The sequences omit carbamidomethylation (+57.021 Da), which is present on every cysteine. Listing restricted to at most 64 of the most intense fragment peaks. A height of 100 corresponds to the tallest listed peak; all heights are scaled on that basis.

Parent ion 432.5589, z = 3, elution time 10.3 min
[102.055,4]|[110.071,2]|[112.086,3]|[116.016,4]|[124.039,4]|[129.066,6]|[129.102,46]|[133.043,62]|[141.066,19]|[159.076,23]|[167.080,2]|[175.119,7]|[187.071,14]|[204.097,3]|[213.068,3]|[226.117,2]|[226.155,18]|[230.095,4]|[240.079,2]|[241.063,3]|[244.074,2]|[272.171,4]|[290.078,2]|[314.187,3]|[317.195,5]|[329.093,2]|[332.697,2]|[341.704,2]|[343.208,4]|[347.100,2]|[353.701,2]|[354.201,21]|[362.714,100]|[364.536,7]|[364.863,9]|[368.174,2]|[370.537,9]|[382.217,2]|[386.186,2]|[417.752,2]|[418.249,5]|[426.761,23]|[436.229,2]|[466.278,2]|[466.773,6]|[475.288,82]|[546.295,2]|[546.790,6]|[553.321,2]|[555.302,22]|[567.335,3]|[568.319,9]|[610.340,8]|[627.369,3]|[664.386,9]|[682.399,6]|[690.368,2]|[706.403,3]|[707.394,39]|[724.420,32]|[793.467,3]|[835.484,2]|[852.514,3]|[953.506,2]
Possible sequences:
  GECPKPGARAPR	almost certain
Modified residues: only the fixed ones; Formula: C53H90N20O16S; Monoisotopic mass: 1294.6564 Da; Precursor error: -1.2 ppm; Share of listed intensity explained: 76%; Precursor neutral mass: 1294.655 Da; Order not shown by the fragments: G1-E2, G7-R9
Marked peaks: 102.055 [Imm-E], 112.086 [Imm-R-NH3], 129.066 [int(GA)], 133.043 [Imm-C(cam)], 159.076 [a2+], 175.119 [y1+], 187.071 [b2+], 226.117 [int(PGA)], 226.155 [int(PK)], 272.171 [y2+], 290.078 [int(EC)], 314.187 [y6++], 317.195 [y9+++], 329.093 [b3-H2O+], 343.208 [y3+], 347.100 [b3+], 354.201 [y7-NH3++], 362.714 [y7++], 370.537 [y10+++], 382.217 [int(PGAR)], 386.186 [int(CPK)], 418.249 [y8-NH3++], 426.761 [y8++], 466.773 [y9-NH3++], 475.288 [y9++], 546.790 [y10-NH3++], 553.321 [y5-NH3+], 555.302 [y10++], 610.340 [y6-NH3+], 627.369 [y6+], 707.394 [y7-NH3+], 724.420 [y7+], 835.484 [y8-NH3+], 852.514 [y8+]

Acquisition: Conditions of this sample: run type: standard. Dissociation method: HCD. No biological sample was used; the peptides were synthesised.